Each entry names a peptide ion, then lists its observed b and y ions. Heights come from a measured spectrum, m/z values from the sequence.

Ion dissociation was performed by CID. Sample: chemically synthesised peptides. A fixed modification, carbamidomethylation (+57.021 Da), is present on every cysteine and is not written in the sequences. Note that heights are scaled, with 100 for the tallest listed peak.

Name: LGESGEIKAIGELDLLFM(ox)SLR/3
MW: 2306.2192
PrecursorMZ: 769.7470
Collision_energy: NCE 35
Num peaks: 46
288.203 6 y2
300.155 2 b3
375.235 16 y3
387.187 2 b4
391.715 1 y6²⁺
448.257 2 y7²⁺
499.779 4 b10²⁺
505.771 1 y8²⁺
522.270 24 y4
528.290 4 b11²⁺
562.313 3 y9²⁺
573.251 4 b6
592.812 8 b12²⁺
626.834 2 y10²⁺
649.354 12 b13²⁺
655.345 3 y11²⁺
669.339 100 y5
686.336 8 b7
706.867 54 b14²⁺
711.887 4 y12²⁺
747.405 1 y13²⁺
782.423 37 y6
811.453 11 y14²⁺
814.430 4 b8
819.951 58 b16²⁺
867.995 3 y15²⁺
885.468 8 b9
893.485 18 b17²⁺
895.507 13 y7
932.516 2 y16²⁺
961.027 3 y17²⁺
967.003 31 b18²⁺
998.552 12 b10
1004.543 9 y18²⁺
1010.534 50 y8
1055.573 3 b11
1067.061 37 b20²⁺
1069.064 3 y19²⁺
1097.575 3 y20²⁺
1123.618 3 y9
1184.616 7 b12
1252.661 1 y10
1297.700 2 b13
1309.682 3 y11
1412.727 3 b14
1525.811 2 b15

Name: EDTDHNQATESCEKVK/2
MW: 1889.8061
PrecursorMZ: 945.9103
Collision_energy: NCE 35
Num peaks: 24
374.276 8 y3
506.702 2 b9²⁺
598.210 6 b5
647.309 4 y11²⁺
663.349 2 y5
694.755 10 b12²⁺
715.838 100 y12²⁺
750.381 31 y6
773.352 4 y13²⁺
823.323 12 b14²⁺
823.876 83 y14²⁺
840.312 10 b7
872.858 56 b15²⁺
879.424 12 y7
881.389 35 y15²⁺
911.349 19 b8
980.472 19 y8
1012.397 4 b9
1051.509 29 y9
1141.439 8 b10
1179.567 10 y10
1293.610 35 y11
1430.669 2 y12
1517.545 8 b13

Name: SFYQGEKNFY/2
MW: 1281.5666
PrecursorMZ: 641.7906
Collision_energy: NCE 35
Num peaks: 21
182.081 4 y1
235.108 8 b2
329.150 23 y2
398.171 9 b3
420.698 1 b7²⁺
443.193 7 y3
477.719 8 b8²⁺
524.740 37 y8²⁺
526.230 9 b4
551.254 100 b9²⁺
571.287 15 y4
583.251 2 b5
598.275 3 y9²⁺
700.330 5 y5
712.294 10 b6
757.352 33 y6
840.389 9 b7
885.410 15 y7
954.432 31 b8
1048.473 13 y8
1101.500 48 b9

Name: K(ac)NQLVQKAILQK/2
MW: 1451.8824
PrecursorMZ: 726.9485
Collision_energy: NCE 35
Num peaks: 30
275.171 18 y2
285.156 21 b2
388.255 50 y3
413.214 31 b3
414.769 4 y7²⁺
441.264 5 b7²⁺
464.303 5 y8²⁺
476.782 20 b8²⁺
501.340 29 y4
520.845 4 y9²⁺
526.298 32 b4
533.324 13 b9²⁺
572.377 36 y5
584.874 11 y10²⁺
589.866 10 b10²⁺
625.367 34 b5
641.896 16 y11²⁺
653.896 15 b11²⁺
700.472 38 y6
753.425 20 b6
828.530 53 y7
881.520 8 b7
927.599 57 y8
952.557 36 b8
1040.683 46 y9
1065.641 100 b9
1168.741 24 y10
1178.726 76 b10
1282.784 3 y11
1306.784 24 b11

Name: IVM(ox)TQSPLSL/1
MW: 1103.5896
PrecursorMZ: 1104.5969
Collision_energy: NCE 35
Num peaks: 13
360.195 6 b3
429.271 11 y4
461.243 4 b4
516.303 20 y5
589.301 19 b5
644.361 6 y6
676.333 100 b6
745.409 18 y7
773.386 2 b7
886.470 49 b8
892.444 19 y8
973.502 84 b9
991.513 2 y9

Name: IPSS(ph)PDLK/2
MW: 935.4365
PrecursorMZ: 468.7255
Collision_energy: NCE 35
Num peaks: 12
147.113 4 y1
211.144 7 b2
236.642 3 y4²⁺
260.197 59 y2
363.657 6 y6²⁺
375.224 3 y3
412.184 100 y7²⁺
639.275 1 y5
677.254 66 b6
726.307 10 y6
790.338 3 b7
823.360 8 y7

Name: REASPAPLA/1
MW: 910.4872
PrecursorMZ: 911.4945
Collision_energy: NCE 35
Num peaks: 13
286.151 13 b2
300.192 37 y3
357.188 10 b3
371.229 3 y4
444.220 34 b4
468.282 29 y5
541.273 14 b5
555.314 6 y6
612.310 54 b6
626.351 3 y7
709.363 10 b7
755.393 5 y8
822.447 100 b8

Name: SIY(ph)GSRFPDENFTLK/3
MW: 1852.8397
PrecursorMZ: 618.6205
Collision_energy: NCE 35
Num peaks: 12
201.123 2 b2
372.657 1 b6²⁺
444.153 2 b3
446.192 1 b7²⁺
482.243 3 y8²⁺
633.828 1 y10²⁺
677.344 2 y11²⁺
705.854 10 y12²⁺
751.398 2 y6
827.369 100 y13²⁺
891.376 1 b7
963.478 2 y8

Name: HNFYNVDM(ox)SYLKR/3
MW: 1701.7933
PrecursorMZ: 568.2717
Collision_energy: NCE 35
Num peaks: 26
175.119 4 y1
252.109 13 b2
290.184 4 y4²⁺
303.214 7 y2
333.700 4 y5²⁺
338.646 4 b5²⁺
388.180 2 b6²⁺
399.178 11 b3
407.218 30 y6²⁺
416.298 11 y3
464.731 24 y7²⁺
514.266 4 y8²⁺
519.211 4 b8²⁺
579.361 11 y4
644.259 2 b10²⁺
652.819 11 y10²⁺
666.393 22 y5
676.284 35 b5
700.801 4 b11²⁺
726.353 67 y11²⁺
775.352 22 b6
783.375 100 y12²⁺
813.429 13 y6
890.379 26 b7
928.456 17 y7
1124.447 2 b9

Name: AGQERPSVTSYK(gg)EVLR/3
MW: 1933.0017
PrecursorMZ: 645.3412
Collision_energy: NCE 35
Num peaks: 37
257.124 3 b3
258.661 3 y4²⁺
271.638 4 b5²⁺
288.203 28 y2
363.680 4 b7²⁺
379.730 22 y5²⁺
386.167 4 b4
387.271 34 y3
413.214 19 b8²⁺
461.261 55 y6²⁺
463.738 30 b9²⁺
504.777 59 y7²⁺
507.254 17 b10²⁺
516.314 100 y4
542.268 32 b5
555.301 51 y8²⁺
588.786 26 b11²⁺
604.835 12 y9²⁺
639.321 7 b6
696.878 11 y11²⁺
709.855 44 b12²⁺
726.353 10 b7
758.452 87 y5
774.376 19 b13²⁺
774.928 33 y12²⁺
823.910 21 b14²⁺
825.421 62 b8
839.450 35 y13²⁺
880.452 90 b15²⁺
903.479 22 y14²⁺
921.515 33 y6
926.469 45 b9
931.990 10 y15²⁺
1008.547 32 y7
1013.501 26 b10
1109.595 10 y8
1176.564 18 b11